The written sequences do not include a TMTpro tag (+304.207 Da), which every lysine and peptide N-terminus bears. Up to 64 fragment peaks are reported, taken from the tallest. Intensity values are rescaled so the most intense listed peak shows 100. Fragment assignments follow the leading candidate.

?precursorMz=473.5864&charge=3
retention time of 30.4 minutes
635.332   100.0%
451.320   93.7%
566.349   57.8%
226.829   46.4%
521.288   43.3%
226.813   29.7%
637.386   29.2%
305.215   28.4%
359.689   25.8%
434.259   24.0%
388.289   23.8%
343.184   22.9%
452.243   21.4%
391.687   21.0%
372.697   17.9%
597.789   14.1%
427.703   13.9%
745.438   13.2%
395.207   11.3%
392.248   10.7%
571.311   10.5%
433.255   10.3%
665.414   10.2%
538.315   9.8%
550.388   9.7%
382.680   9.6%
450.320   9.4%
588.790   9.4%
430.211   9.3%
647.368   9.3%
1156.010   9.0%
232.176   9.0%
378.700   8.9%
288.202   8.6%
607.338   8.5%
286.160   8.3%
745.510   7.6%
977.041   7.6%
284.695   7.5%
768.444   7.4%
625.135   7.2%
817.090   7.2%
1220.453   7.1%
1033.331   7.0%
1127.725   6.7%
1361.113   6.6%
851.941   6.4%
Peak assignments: 305.215 intact tag; 392.248 b1; 451.320 y1; 521.288 b2; 566.349 y2; 607.338 a3; 635.332 b3; 637.386 y3
First choice: SENM(+15.99)ADK - confident
Modified residues: oxidation on M4
Calculated monoisotopic mass: 1417.7368 Da
Error: +0.4 ppm
Protein match: Uncharacterized protein (Bd2456, Q6MKE2)
Location: 2-8
Taxon: Bdellovibrio bacteriovorus
Measured neutral mass: 1417.737 Da

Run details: The sample analysed here came from Bdellovibrio bacteriovorus HD100. Recorded for this sample: strain: HD100 and K-12 MG1655; material: cell pellet; genotype: wild type; medium: Ca/HEPES buffer. The proteins underwent trypsin digestion. Instrument: Orbitrap Fusion Lumos.